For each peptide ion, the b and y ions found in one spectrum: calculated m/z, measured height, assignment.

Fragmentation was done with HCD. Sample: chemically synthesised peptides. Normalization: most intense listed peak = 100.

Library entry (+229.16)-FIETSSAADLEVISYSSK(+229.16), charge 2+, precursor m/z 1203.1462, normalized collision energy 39
376.276	39	y1
377.239	100	b1
463.308	38	y2
490.323	54	b2
550.340	42	y3
619.365	75	b3
713.403	35	y4
720.413	37	b4
800.435	78	y5
807.445	34	b5
894.477	23	b6
913.519	46	y6
965.514	37	b7
1012.588	37	y7
1036.551	29	b8
1141.630	22	y8
1151.578	68	b9
1254.714	16	y9
1264.662	21	b10
1393.705	40	b11
1492.773	24	b12

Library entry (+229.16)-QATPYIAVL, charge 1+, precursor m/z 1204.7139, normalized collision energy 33
358.229	30	b1
429.266	44	b2
530.314	100	b3
627.366	2	b4
675.408	4	y6
790.430	45	b5
903.514	39	b6
974.551	39	b7
1073.619	18	b8

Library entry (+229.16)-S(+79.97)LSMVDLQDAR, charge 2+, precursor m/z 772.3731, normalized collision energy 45
175.119	37	y1
246.156	100	y2
361.183	4	y3
397.169	6	b1
489.242	2	y4
602.326	28	y5
717.353	2	y6
728.325	1	b4
947.461	1	y8
1034.494	2	y9

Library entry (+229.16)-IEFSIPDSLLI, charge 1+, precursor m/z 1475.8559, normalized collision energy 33
343.254	18	b1
472.297	26	b2
619.365	29	b3
706.397	100	b4
819.481	57	b5
1031.561	18	b7
1118.593	14	b8
1231.677	14	b9
1344.761	9	b10

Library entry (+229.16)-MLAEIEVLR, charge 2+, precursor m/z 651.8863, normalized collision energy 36
175.119	70	y1
288.203	5	y2
361.211	30	b1
387.271	21	y3
474.295	20	b2
516.314	4	y4
545.332	18	b3
629.398	26	y5
674.374	72	b4
758.441	11	y6
787.459	38	b5
829.478	31	y7
916.501	100	b6
942.562	50	y8
1015.570	40	b7
1128.654	21	b8

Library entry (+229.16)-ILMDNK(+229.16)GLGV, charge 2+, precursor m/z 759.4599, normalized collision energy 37
343.254	100	b1
456.338	41	b2
587.379	30	b3
615.868	27	b7^2
672.410	29	b8^2
700.920	18	b9^2
702.406	55	b4
816.514	45	y6
931.541	13	y7
1062.582	16	y8
1175.666	29	y9

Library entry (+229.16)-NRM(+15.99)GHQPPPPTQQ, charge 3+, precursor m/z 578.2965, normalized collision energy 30
147.076	75	y1
275.135	14	y2
421.219	26	b5^2
485.248	100	b6^2
533.774	36	b7^2
570.288	10	y5
582.301	37	b8^2
630.827	26	b9^2
667.341	4	y6
679.353	7	b10^2
729.877	74	b11^2
764.394	7	y7
793.907	75	b12^2
841.430	7	b5
969.489	23	b6

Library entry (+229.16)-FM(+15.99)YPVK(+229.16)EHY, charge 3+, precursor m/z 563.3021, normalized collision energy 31
182.081	6	y1
319.140	33	y2
377.239	7	b1
403.224	4	y4^2
448.183	6	y3
501.285	19	y6^2
524.274	30	b2
620.862	38	b6^2
685.383	100	b7^2
687.337	46	b3
753.913	9	b8^2
805.441	28	y4
883.459	5	b5
904.509	7	y5
1001.562	12	y6

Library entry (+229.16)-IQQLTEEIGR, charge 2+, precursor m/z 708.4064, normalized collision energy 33
175.119	45	y1
232.140	15	y2
343.254	100	b1
345.224	87	y3
471.313	42	b2
474.267	46	y4
599.371	35	b3
603.310	8	y5
704.357	24	y6
712.456	38	b4
813.503	17	b5
817.441	15	y7
942.546	28	b6
945.500	18	y8
1071.588	43	b7
1073.559	46	y9
1184.672	8	b8
1241.694	9	b9

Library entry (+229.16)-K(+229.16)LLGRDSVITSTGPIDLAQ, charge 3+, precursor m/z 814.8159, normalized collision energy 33
147.076	53	y1
218.114	39	y2
331.198	3	y3
446.225	3	y4
571.377	14	b6^2
587.428	2	b1
614.893	3	b7^2
656.361	2	y6
664.427	11	b8^2
713.383	2	y7
720.969	17	b9^2
771.493	12	b10^2
815.009	17	b11^2
865.532	19	b12^2
894.043	48	b13^2
942.570	6	b14^2
999.112	16	b15^2
1056.625	100	b16^2
1113.167	20	b17^2
1141.746	2	b6
1148.686	17	b18^2

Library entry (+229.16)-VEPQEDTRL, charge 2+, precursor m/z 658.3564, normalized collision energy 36
288.203	2	y2
329.239	21	b1
389.251	100	y3
458.281	56	b2
504.278	5	y4
555.334	2	b3
592.809	8	b8^2
633.320	2	y5
683.393	11	b4
812.435	13	b5
858.432	39	y7
927.462	86	b6
987.474	13	y8
1028.510	4	b7

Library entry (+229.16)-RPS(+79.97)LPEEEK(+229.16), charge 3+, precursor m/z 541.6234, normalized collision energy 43
193.639	37	b1^2
242.166	68	b2^2
325.665	8	b3^2
376.276	100	y1
386.271	35	b1
430.732	19	y5^2
483.324	12	b2
495.255	3	b6^2
505.318	70	y2
634.361	87	y3
763.406	49	b4
860.459	77	b5
973.540	7	y6

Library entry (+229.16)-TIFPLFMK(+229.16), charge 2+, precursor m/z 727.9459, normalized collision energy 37
331.218	74	b1
376.276	35	y1
432.764	2	y5^2
444.302	80	b2
506.299	2	y6^2
507.316	32	y2
591.370	71	b3
654.385	37	y3
688.423	5	b4
767.469	11	y4
801.507	17	b5
864.521	100	y5
948.576	13	b6
1011.590	38	y6
1079.616	5	b7
1124.674	13	y7

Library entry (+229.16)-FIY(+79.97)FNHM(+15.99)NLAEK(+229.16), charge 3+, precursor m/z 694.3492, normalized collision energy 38
376.276	53	y1
377.239	21	b1
490.323	22	b2
505.318	53	y2
566.265	62	b6^2
576.355	100	y3
639.783	10	b7^2
689.440	33	y4
696.804	13	b8^2
733.352	18	b3
753.346	2	b9^2
803.482	47	y5
880.421	12	b4
950.518	4	y6
994.464	48	b5
1131.523	3	b6